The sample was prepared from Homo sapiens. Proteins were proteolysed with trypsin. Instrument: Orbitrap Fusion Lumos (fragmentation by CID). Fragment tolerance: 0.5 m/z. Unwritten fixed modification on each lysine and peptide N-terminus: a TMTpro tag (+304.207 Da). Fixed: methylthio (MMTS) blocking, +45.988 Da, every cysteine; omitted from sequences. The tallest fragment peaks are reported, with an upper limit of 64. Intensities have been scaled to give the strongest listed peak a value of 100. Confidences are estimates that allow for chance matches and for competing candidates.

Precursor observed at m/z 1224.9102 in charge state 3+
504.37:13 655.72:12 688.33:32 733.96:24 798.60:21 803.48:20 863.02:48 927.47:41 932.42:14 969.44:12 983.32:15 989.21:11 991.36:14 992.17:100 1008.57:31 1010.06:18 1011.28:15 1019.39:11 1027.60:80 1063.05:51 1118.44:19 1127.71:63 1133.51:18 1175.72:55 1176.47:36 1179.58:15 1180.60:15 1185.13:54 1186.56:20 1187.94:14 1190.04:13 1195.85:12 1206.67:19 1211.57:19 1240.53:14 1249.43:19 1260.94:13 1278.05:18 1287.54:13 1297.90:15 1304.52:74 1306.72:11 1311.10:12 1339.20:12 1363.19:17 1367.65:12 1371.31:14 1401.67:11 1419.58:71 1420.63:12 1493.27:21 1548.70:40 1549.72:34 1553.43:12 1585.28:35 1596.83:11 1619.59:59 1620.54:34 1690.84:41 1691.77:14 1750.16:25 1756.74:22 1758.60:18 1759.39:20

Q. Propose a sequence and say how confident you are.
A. KAEENASQEEEEAAEDEGGEEDLASELR
Probability: 99%

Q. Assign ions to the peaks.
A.
m/z 504.37: y4
m/z 688.33: y6
m/z 733.96: b8++
m/z 798.60: b9++
m/z 803.48: y7
m/z 863.02: b10++
m/z 927.47: b11++
m/z 932.42: y8
m/z 992.17: b12++
m/z 1027.60: b13++
m/z 1063.05: b14++
m/z 1118.44: y10
m/z 1127.71: b15++
m/z 1175.72: y11
m/z 1180.60: b5
m/z 1185.13: b16++
m/z 1211.57: y22++
m/z 1240.53: b17-H2O++
m/z 1249.43: b17++
m/z 1278.05: b18++
m/z 1287.54: y12-NH3
m/z 1304.52: y12
m/z 1306.72: b19++
m/z 1371.31: b20++
m/z 1401.67: y13-H2O
m/z 1419.58: y13
m/z 1420.63: y13 isotope
m/z 1493.27: b22++
m/z 1548.70: y14
m/z 1585.28: b24++
m/z 1619.59: y15
m/z 1620.54: y15 isotope
m/z 1690.84: y16
m/z 1691.77: y16 isotope
m/z 1750.16: b27++

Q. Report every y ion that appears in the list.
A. y4, y6, y7, y8, y10, y11, y12, y13, y14, y15, y16 and y22.

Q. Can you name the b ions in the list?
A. b5, b8, b9, b10, b11, b12, b13, b14, b15, b16, b17, b18, b19, b20, b22, b24 and b27.